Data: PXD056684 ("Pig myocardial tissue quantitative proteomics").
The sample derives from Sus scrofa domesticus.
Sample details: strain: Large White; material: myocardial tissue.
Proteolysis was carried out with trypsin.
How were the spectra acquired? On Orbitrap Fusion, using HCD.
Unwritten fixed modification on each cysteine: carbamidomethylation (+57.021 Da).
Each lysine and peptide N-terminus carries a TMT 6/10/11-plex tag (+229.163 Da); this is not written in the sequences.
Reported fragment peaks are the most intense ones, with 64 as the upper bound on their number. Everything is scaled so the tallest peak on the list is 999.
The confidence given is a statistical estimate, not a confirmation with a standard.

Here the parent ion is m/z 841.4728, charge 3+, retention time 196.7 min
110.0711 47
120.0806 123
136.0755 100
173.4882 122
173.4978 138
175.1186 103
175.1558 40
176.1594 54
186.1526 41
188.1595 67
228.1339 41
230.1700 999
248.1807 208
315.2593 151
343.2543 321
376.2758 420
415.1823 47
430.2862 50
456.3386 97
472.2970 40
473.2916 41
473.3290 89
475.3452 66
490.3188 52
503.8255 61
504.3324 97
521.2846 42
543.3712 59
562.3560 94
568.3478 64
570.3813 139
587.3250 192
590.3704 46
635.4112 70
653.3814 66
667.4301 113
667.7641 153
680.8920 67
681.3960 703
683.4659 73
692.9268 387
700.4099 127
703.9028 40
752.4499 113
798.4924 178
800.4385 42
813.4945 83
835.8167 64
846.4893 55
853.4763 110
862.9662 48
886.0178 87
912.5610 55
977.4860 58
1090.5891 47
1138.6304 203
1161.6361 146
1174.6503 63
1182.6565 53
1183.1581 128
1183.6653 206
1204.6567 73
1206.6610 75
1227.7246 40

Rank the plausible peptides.
LINIDFTDPEESKWK
Certainty: very high, 99%

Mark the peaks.
- 120.08: Imm-F
- 230.17: intact tag
- 315.26: a1
- 343.25: b1
- 376.28: y1
- 456.34: b2
- 503.83: y4++
- 562.36: y2
- 568.35: y5++
- 570.38: b3
- 681.40: y7++
- 683.47: b4
- 798.49: b5
- 800.44: int. PEESK
- 862.97: y10++
- 1090.59: y14++
- 1161.64: b8
Likely also present: LEDLIVKDGLTDVYNK (3+), giving b2 472.30, y2 490.32, b3 587.33, y3 653.38, b4 700.41, y4 752.45, b5 813.49, b6 912.56, y8 1138.63